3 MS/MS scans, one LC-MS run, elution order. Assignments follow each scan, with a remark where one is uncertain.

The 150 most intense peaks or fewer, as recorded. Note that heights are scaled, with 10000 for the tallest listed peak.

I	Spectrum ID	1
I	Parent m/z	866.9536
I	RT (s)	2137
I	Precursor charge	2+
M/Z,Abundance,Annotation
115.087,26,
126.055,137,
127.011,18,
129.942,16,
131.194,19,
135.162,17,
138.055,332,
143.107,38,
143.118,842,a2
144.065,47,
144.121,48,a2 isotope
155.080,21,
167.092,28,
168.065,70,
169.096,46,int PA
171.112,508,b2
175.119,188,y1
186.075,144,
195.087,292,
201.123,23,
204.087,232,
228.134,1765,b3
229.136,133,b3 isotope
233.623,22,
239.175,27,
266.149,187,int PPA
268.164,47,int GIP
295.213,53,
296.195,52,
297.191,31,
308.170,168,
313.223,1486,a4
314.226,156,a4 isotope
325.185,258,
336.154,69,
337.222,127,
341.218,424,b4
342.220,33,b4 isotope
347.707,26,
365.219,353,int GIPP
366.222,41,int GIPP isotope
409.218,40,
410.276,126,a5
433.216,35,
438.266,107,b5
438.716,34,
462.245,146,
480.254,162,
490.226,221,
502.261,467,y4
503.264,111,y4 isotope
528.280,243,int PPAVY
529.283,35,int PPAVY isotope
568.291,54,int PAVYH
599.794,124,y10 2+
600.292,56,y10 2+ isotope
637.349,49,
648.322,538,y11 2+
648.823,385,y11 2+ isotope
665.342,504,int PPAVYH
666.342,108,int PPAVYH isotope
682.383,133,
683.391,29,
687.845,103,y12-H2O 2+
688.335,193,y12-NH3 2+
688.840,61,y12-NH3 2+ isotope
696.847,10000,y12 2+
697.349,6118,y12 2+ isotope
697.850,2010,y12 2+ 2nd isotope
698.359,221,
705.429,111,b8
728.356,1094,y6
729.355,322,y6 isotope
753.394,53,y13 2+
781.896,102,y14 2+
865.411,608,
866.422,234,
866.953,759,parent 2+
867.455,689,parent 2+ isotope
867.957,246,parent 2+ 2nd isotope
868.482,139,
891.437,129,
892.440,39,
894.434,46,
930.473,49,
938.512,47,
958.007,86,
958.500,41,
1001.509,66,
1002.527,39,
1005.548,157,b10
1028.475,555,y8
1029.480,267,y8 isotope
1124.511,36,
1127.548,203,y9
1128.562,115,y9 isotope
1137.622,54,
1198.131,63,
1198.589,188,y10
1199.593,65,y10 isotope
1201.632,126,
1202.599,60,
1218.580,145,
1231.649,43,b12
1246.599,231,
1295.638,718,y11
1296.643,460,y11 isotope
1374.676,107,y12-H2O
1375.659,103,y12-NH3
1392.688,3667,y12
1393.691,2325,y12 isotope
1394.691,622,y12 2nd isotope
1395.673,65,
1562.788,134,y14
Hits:
1. AVGIPPAVYHPEPTER [0.99]

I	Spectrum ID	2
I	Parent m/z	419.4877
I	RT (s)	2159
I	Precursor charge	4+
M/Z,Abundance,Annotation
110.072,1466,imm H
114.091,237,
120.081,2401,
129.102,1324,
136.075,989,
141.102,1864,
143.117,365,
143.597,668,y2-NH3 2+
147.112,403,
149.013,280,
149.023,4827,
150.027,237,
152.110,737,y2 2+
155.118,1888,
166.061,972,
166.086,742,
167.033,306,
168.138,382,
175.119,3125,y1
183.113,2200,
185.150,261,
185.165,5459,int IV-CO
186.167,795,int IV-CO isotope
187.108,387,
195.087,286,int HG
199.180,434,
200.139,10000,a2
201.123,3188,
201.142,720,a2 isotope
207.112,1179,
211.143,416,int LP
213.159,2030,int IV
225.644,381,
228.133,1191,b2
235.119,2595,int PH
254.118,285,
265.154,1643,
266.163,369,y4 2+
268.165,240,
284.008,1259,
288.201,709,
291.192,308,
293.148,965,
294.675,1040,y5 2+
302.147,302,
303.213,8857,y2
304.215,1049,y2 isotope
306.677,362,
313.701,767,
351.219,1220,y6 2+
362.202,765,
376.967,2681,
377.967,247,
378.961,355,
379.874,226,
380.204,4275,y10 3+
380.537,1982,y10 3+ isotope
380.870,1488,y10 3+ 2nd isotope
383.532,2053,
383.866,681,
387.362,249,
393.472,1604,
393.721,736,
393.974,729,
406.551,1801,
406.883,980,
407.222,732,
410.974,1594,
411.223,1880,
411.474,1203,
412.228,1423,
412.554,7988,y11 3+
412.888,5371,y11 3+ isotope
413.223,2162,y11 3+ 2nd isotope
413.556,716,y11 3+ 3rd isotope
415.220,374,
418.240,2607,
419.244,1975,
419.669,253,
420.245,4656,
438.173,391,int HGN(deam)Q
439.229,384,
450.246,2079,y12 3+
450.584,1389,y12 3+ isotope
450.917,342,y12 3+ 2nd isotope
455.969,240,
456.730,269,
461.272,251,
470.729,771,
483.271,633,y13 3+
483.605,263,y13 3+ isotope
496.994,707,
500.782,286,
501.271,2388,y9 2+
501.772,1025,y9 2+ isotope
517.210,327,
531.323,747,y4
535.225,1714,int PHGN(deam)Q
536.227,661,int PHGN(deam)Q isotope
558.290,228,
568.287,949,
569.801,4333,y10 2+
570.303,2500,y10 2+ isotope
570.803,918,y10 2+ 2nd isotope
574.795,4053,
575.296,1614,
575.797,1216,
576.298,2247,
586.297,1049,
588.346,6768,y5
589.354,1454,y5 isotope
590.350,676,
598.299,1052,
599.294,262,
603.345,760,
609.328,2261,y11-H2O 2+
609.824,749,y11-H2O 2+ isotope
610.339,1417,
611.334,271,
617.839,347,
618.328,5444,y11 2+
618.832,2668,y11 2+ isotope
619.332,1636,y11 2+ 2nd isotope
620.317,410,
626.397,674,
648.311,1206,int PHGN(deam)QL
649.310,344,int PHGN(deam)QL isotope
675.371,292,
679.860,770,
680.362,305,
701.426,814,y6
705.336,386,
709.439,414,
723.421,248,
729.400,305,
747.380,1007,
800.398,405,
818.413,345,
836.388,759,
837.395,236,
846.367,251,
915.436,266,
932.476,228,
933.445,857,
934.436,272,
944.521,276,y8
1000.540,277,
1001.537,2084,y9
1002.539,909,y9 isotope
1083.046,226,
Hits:
1. NIVLPHGN(deam)QLGIDKR [0.70]
2. NIVLPHGNQ(deam)LGIDKR [0.30]
Same sequence; the site is what is uncertain.

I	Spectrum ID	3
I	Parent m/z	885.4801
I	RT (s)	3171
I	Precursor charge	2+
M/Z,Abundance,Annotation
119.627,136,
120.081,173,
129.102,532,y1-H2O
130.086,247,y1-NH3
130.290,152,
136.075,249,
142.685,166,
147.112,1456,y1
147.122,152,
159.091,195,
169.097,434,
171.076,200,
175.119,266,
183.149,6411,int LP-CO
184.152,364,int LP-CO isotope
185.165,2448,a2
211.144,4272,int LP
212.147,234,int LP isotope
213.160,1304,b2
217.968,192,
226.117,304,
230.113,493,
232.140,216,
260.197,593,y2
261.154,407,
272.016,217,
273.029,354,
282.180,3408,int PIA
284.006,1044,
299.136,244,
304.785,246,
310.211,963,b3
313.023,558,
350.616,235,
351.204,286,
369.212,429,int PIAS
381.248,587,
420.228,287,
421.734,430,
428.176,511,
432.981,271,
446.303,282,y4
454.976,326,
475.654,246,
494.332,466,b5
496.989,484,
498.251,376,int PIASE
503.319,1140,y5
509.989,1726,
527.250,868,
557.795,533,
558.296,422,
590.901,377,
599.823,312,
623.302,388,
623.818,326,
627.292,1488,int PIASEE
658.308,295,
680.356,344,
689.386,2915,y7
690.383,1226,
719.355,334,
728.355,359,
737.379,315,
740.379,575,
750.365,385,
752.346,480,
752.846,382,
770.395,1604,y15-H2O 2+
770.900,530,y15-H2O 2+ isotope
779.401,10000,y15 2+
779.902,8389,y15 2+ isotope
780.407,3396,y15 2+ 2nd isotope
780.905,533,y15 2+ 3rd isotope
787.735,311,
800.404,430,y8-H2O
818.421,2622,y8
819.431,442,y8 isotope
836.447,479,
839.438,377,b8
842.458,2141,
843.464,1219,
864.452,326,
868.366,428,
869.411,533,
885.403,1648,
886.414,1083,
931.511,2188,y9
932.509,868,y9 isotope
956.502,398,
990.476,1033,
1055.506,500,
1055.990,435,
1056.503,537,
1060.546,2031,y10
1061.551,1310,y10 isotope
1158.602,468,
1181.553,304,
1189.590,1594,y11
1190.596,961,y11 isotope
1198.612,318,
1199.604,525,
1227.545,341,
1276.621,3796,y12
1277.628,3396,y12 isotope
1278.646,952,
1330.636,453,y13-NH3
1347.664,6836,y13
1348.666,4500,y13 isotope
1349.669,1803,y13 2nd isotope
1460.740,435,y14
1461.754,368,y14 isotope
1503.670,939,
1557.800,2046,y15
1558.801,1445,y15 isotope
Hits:
1. VLPIASEELEGEGSVLK [0.99]

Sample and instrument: Source organism: Homo sapiens. The experiment used HCD for fragmentation.